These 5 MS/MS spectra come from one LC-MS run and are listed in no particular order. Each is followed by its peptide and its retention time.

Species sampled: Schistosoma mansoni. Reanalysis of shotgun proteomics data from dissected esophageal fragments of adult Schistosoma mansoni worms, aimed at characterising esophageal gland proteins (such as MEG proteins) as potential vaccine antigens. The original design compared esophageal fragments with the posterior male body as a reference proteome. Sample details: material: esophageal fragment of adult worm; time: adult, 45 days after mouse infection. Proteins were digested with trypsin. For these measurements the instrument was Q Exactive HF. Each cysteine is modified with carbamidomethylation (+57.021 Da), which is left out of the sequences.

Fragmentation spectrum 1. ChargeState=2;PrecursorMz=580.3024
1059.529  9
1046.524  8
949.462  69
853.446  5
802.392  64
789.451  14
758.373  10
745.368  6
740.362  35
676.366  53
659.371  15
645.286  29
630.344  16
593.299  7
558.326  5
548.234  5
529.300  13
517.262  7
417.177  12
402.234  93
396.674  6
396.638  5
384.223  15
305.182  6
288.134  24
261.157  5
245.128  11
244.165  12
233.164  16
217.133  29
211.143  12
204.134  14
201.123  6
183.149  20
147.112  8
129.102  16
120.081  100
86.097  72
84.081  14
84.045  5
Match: LPFGDLDPTGK
Probability: 0.99
Annotated peaks: 84.08 is imm. K-NH3; 86.10 is imm. L/I; 120.08 is imm. F; 129.10 is y1-H2O; 147.11 is y1; 183.15 is a2; 204.13 is y2; 211.14 is b2; 217.13 is int PF-CO; 245.13 is int PF; 305.18 is y3; 384.22 is y4-H2O; 402.23 is y4; 417.18 is int PFGD; 517.26 is y5; 630.34 is y6; 645.29 is int PFGDLD; 740.36 is b7-H2O; 745.37 is y7; 758.37 is b7; 802.39 is y8; 949.46 is y9
Retention time: 56.9 min

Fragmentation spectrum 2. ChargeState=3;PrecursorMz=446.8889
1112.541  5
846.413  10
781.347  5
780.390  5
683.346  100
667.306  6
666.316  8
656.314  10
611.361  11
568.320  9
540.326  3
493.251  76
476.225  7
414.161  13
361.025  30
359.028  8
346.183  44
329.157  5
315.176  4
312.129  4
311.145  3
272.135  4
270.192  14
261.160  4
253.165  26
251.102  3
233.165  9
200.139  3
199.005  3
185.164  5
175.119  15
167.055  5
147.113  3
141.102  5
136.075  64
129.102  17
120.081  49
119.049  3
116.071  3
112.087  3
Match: LRPSNDYFGNR
Probability: 0.99
Annotated peaks: 112.09 is imm. R-NH3; 120.08 is imm. F; 136.08 is imm. Y; 175.12 is y1; 253.17 is b2-NH3; 270.19 is b2; 272.14 is y2-NH3; 329.16 is y3-NH3; 346.18 is y3; 414.16 is int PSND; 476.23 is y4-NH3; 493.25 is y4; 540.33 is a5; 568.32 is b5; 656.31 is y5; 666.32 is b6-NH3; 683.35 is b6; 846.41 is b7
Retention time: 32.2 min

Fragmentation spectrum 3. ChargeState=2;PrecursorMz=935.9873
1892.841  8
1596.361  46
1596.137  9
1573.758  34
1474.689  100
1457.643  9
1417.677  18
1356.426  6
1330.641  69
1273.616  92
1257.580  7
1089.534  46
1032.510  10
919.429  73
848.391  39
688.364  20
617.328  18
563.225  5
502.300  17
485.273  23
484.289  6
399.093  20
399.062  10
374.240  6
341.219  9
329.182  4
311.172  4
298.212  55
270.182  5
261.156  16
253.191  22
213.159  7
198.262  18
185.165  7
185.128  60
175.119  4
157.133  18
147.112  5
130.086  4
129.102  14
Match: IAIVGSGPSGLACADQLNK
Probability: 0.99
Annotated peaks: 129.10 is y1-H2O; 130.09 is y1-NH3; 147.11 is y1; 157.13 is a2; 185.13 is b2; 185.17 is int IV-CO; 213.16 is int IV; 261.16 is y2; 270.18 is int IVG; 298.21 is b3; 329.18 is int SGLA; 341.22 is int AIVG; 374.24 is y3; 484.29 is y4-H2O; 485.27 is y4-NH3; 502.30 is y4; 617.33 is y5; 688.36 is y6; 848.39 is y7; 919.43 is y8; 1032.51 is y9; 1089.53 is y10; 1273.62 is y12; 1330.64 is y13; 1417.68 is y14; 1474.69 is y15; 1573.76 is y16
Retention time: 53.6 min

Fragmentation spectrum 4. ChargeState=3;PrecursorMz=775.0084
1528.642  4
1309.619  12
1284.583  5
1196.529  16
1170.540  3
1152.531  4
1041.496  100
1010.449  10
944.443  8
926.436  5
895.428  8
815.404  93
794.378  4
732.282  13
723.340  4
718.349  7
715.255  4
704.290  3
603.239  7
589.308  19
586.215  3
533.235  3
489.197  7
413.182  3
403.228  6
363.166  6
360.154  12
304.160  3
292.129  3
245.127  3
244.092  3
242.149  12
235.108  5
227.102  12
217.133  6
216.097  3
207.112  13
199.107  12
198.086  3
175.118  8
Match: AYQSTPFDENEPEPEWVER
Probability: 0.99
Annotated peaks: 175.12 is y1; 198.09 is int QS-H2O; 199.11 is int TP; 207.11 is a2; 216.10 is int QS; 217.13 is int PF-CO; 227.10 is int EP; 235.11 is b2; 244.09 is int EN; 245.13 is int PF; 292.13 is int YQ; 304.16 is y2; 360.15 is int PFD; 363.17 is b3; 403.23 is y3; 413.18 is int PEW; 489.20 is int PFDE; 533.24 is b5-H2O; 589.31 is y4; 603.24 is int PFDEN; 718.35 is y5; 732.28 is int PFDENE; 815.40 is y6; 926.44 is y7-H2O; 944.44 is y7; 1041.50 is y8; 1152.53 is y9-H2O; 1170.54 is y9; 1284.58 is y10; 1528.64 is y12
Further peaks fit a co-eluting peptide: LQIWDTAGQESFR (2+), giving 242.15 is b2; 723.34 is y6; 794.38 is y7; 895.43 is y8; 1010.45 is y9; 1196.53 is y10; 1309.62 is y11
Retention time: 58.6 min

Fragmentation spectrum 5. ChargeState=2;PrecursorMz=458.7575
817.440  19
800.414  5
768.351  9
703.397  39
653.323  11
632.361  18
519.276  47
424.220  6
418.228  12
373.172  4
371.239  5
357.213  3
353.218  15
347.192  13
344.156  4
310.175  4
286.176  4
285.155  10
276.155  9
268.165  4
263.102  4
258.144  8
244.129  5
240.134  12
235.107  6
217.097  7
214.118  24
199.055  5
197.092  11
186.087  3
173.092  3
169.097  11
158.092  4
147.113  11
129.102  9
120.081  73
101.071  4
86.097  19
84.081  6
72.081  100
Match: VNALTAAEK
Probability: 0.99
Annotated peaks: 72.08 is imm. V; 84.08 is imm. K-NH3; 86.10 is imm. L/I; 129.10 is y1-H2O; 147.11 is y1; 158.09 is int NA-CO; 173.09 is int TA; 186.09 is int NA; 197.09 is b2-NH3; 214.12 is b2; 244.13 is int TAA; 258.14 is y2-H2O; 268.17 is int ALT-H2O; 276.16 is y2; 285.16 is b3; 286.18 is int ALT; 347.19 is y3; 357.21 is int ALTA; 373.17 is int TAAE; 418.23 is y4; 519.28 is y5; 632.36 is y6; 703.40 is y7; 800.41 is y8-NH3; 817.44 is y8
Retention time: 26.5 min